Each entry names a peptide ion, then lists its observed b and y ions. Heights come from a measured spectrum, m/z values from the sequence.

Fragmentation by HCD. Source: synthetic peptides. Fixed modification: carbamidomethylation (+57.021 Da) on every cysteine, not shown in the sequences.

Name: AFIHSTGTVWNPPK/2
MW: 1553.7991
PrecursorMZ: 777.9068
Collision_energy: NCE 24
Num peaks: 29
147.113 30 y1
219.113 170 b2
244.166 80 y2
332.197 30 b3
341.218 999 y3
455.261 120 y4
469.256 380 b4
550.780 20 b10++
556.288 200 b5
607.801 50 b11++
612.312 939 y11++
641.341 110 y5
656.328 30 b12++
657.336 90 b6
668.854 360 y12++
714.357 30 b7
740.409 40 y6
742.388 50 y13++
815.405 50 b8
841.457 60 y7
898.478 200 y8
914.473 130 b9
999.526 280 y9
1086.558 559 y10
1100.552 110 b10
1214.595 549 b11
1223.617 260 y11
1311.648 20 b12
1336.701 30 y12

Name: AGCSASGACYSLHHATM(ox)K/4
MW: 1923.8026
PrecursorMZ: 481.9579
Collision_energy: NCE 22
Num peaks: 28
129.066 140 b2
289.096 170 b3
368.515 30 y9+++
370.679 30 y6++
376.129 60 b4
421.858 310 y10+++
427.221 60 y7++
445.538 170 y11+++
447.166 60 b5
464.545 180 y12+++
470.737 300 y8++
493.555 270 y13+++
517.234 110 y14+++
546.245 220 y15+++
552.269 829 y9++
591.219 200 b7
593.573 90 b17+++
599.589 529 y16+++
603.292 20 y5
618.596 140 y17+++
632.284 999 y10++
662.256 120 b8
667.803 150 y11++
696.313 330 y12++
739.829 440 y13++
775.348 130 y14++
818.864 220 y15++
822.287 30 b9

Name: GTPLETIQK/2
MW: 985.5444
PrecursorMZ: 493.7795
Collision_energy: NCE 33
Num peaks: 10
147.113 190 y1
159.076 140 b2
256.129 20 b3
275.171 160 y2
388.255 90 y3
414.745 999 y7++
489.303 190 y4
618.346 579 y5
731.430 539 y6
828.483 330 y7

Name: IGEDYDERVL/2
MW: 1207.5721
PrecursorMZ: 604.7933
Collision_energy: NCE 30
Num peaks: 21
132.102 40 y1
171.113 330 b2
231.170 20 y2
300.155 120 b3
387.271 100 y3
397.706 30 y6++
415.182 130 b4
489.712 60 b8++
516.314 380 y4
519.741 20 y8++
539.246 50 b9++
548.251 20 y9++
578.246 10 b5
631.341 360 y5
693.273 20 b6
794.404 360 y6
909.431 460 y7
978.416 30 b8
1038.474 230 y8
1077.485 80 b9
1095.495 999 y9